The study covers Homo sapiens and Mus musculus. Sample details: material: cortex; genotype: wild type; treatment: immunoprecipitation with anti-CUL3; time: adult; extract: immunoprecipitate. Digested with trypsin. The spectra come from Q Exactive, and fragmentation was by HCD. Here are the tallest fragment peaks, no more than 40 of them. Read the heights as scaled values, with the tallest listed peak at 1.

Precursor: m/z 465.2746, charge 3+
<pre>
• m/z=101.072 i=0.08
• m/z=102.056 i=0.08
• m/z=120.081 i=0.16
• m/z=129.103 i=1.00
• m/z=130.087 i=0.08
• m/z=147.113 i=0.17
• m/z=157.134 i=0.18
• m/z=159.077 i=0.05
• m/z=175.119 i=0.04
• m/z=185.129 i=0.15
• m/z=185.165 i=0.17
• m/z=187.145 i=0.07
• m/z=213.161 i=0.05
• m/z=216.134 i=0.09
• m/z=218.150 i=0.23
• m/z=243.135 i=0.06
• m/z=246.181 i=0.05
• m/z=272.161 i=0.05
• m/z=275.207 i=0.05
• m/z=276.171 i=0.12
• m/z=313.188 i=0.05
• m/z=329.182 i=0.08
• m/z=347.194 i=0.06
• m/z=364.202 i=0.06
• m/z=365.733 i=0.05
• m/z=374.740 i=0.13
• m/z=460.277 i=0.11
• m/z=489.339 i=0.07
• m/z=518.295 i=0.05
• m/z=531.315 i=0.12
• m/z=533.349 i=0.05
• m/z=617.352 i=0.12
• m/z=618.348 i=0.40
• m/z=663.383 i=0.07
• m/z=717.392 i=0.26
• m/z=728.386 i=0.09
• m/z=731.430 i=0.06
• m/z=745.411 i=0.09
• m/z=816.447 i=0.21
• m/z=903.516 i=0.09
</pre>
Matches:
- SKFKATISALEAK [very strong, 99%]
Modified residues: none
Calculated mass: 1392.7977 Da
Error: +3.1 ppm
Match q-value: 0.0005
Order not fixed by the main ion series: S1-K2, F3-K4, A5-T6
Peak identities:
imm E	102.056
imm F	120.081
y1-H2O	129.103
y1-NH3	130.087
y1	147.113
b2	216.134
y2	218.150
int. ISA	272.161
y3-H2O	329.182
y3	347.194
y4	460.277
y5	531.315
y6	618.348
b6	663.383
y7	731.430
y9	903.516